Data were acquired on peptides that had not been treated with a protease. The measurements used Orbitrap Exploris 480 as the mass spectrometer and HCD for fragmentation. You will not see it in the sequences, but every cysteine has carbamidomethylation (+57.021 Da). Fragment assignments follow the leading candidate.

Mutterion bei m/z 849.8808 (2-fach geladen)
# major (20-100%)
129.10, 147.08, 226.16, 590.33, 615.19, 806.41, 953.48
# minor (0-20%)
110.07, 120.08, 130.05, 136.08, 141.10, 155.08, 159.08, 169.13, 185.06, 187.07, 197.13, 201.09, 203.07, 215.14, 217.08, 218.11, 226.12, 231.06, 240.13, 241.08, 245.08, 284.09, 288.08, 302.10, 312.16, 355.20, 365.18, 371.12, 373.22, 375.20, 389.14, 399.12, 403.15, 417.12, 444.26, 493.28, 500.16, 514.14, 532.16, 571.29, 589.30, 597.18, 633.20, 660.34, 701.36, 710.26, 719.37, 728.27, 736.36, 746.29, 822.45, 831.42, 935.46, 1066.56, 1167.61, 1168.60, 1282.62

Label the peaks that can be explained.
120.08 F immonium | 130.05 y1-NH3 | 147.08 y1 | 159.08 internal-GE-CO | 187.07 internal-GE | 197.13 internal-TL-H2O | 201.09 y2-NH3 | 203.07 a2 | 215.14 internal-TL | 217.08 internal-DT | 218.11 y2 | 226.16 internal-PK | 231.06 b2 | 245.08 internal-ED | 284.09 internal-DGE-H2O | 288.08 b3 | 302.10 internal-DGE | 355.20 internal-EPK | 365.18 y3 | 373.22 internal-PKF | 399.12 b4-H2O | 403.15 internal-GEDT | 417.12 b4 | 444.26 internal-PKFA | 493.28 y4 | 514.14 b5-H2O | 532.16 b5 | 590.33 y5 | 615.19 b6-H2O | 633.20 b6 | 701.36 y6-H2O | 719.37 y6 | 728.27 b7-H2O | 746.29 b7 | 806.41 y7 | 935.46 y8-H2O | 953.48 y8 | 1066.56 y9 | 1167.61 y10 | 1282.62 y11

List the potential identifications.
* DDGEDTLFSEPKFAQ [99%]

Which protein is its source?
Uncharacterized protein C1orf198 (C1orf198, Q9H425), residues 295 to 309.

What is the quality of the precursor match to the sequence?
Calculated m/z: 849.8783; error: +2.9 ppm.

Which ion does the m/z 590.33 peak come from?
The ion observed at m/z 590.33 is y5. It represents the last 5 residues (PKFAQ), charge 1+.

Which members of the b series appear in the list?
b2, b3, b4, b5, b6 and b7.